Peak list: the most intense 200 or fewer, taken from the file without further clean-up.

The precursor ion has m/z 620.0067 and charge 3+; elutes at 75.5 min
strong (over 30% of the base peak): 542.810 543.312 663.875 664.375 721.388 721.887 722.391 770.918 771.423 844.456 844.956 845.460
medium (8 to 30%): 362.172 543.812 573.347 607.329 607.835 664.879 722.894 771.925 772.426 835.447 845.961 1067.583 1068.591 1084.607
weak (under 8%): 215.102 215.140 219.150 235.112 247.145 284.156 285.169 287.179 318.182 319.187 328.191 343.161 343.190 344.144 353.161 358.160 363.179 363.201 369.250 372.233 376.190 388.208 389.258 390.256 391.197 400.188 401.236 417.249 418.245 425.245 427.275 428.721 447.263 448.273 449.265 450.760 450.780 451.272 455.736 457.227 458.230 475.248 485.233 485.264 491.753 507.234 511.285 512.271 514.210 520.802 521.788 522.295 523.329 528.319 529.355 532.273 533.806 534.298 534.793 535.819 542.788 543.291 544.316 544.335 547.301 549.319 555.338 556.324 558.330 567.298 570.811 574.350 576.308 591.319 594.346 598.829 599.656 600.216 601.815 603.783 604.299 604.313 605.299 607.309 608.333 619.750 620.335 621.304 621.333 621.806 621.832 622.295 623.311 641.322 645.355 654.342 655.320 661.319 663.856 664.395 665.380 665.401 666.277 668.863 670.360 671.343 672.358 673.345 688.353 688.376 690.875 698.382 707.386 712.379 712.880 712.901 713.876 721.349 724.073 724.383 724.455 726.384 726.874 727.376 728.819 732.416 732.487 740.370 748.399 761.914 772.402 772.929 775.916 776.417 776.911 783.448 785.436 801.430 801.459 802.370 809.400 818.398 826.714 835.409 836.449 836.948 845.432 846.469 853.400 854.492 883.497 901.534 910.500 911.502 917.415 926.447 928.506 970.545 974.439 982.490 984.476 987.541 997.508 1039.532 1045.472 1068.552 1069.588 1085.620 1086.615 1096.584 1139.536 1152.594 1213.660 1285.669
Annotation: [(573.347, "y4"), (287.179, "y4^2+"), (688.376, "y5 +D"), (801.459, "y6 +I"), (401.236, "y6^2+"), (450.760, "y7^2+ +V"), (1084.607, "y9 +PS"), (542.810, "y9^2+"), (1213.660, "y10 +E"), (607.329, "y10^2+"), (663.875, "y11^2+ +L"), (721.388, "y12^2+ +D"), (770.918, "y13^2+ +V"), (844.456, "y14^2+ +F"), (318.182, "b3 +AVF"), (417.249, "b4 +V"), (532.273, "b5 +D"), (645.355, "b6 +L"), (1285.669, "b12"), (427.275, "y3-NH3"), (555.338, "y4-H2O"), (556.324, "y4-NH3"), (670.360, "y5-H2O"), (671.343, "y5-NH3"), (783.448, "y6-H2O"), (883.497, "y7-NH3"), (970.545, "y8-NH3"), (1067.583, "y9-NH3"), (533.806, "y9-H2O^2+"), (534.298, "y9-NH3^2+"), (598.829, "y10-NH3^2+"), (712.379, "y12-H2O^2+"), (761.914, "y13-H2O^2+"), (835.447, "y14-H2O^2+"), (1039.532, "b10-H2O"), (389.258, "a4"), (215.102, "internal VD"), (219.150, "internal VF-CO"), (247.145, "internal VF"), (358.160, "internal DLE"), (362.172, "internal FVD"), (457.227, "internal VDLE"), (512.271, "internal PSVID"), (319.187, "b3 13C"), (543.312, "y9^2+ 13C"), (543.812, "y9^2+ 13C2"), (544.316, "y9^2+ 13C3"), (574.350, "y4 13C"), (607.835, "y10^2+ 13C"), (608.333, "y10^2+ 13C2"), (664.375, "y11^2+ 13C"), (664.879, "y11^2+ 13C2"), (665.380, "y11^2+ 13C3"), (712.880, "y12-H2O^2+ 13C"), (721.887, "y12^2+ 13C"), (722.391, "y12^2+ 13C2"), (722.894, "y12^2+ 13C3"), (771.423, "y13^2+ 13C"), (771.925, "y13^2+ 13C2"), (772.426, "y13^2+ 13C3"), (844.956, "y14^2+ 13C"), (845.460, "y14^2+ 13C2"), (845.961, "y14^2+ 13C3"), (1068.591, "y9-NH3 13C"), (1069.588, "y9-NH3 13C2"), (1085.620, "y9 13C"), (1086.615, "y9 13C2")]
Best hit: AVFVDLEPSVIDEIRR, 0.99
PTMs: none
Chemical formula: C83H136N22O26
Theoretical neutral mass: 1856.9996 Da
Precursor error: -0.7 ppm
Matched intensity: 80%
Bond coverage: 10 of 15
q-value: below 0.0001
Measured neutral mass: 1856.998 Da

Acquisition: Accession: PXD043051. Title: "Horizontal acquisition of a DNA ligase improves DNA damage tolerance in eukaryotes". Sample origin: Adineta vaga. Sample conditions: material: whole animal soluble protein extract. Digested with trypsin. MS used: timsTOF Pro.